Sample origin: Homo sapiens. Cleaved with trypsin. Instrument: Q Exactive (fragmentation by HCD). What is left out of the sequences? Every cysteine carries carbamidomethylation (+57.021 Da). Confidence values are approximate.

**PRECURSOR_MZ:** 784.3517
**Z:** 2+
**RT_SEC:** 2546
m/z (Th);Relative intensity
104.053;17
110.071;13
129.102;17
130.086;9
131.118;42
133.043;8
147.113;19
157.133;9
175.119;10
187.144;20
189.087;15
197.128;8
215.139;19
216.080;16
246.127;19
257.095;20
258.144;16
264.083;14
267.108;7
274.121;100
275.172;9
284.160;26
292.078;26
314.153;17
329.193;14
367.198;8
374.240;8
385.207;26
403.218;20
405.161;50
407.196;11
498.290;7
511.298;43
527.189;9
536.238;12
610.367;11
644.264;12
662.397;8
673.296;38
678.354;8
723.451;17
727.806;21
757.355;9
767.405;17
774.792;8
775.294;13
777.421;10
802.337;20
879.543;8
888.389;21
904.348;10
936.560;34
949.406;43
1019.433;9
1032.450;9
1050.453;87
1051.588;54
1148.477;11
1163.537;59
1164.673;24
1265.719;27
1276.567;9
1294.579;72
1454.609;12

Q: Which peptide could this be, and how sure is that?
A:
  ICMLTFEHEMEK	99%

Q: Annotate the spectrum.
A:
147.113: y1+
407.196: y3+
536.238: y4+
673.296: y5+
802.337: y6+
949.406: y7+
1050.453: y8+
1163.537: y9+
1294.579: y10+
1454.609: y11+
727.806: y11++
274.121: b2+
405.161: b3+
129.102: y1-H2O+
130.086: y1-NH3+
258.144: y2-H2O+
1276.567: y10-H2O+
246.127: a2+
187.144: internal LT-CO
197.128: internal LT-H2O
215.139: internal LT
264.083: internal CM-CO
267.108: internal EH
292.078: internal CM
527.189: internal EHEM
104.053: immonium M
110.071: immonium H
133.043: immonium C(cam)

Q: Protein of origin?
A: E3 ubiquitin-protein ligase makorin-2 (MKRN2, Q9H000), residues 215 to 226.

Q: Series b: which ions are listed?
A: b2 and b3.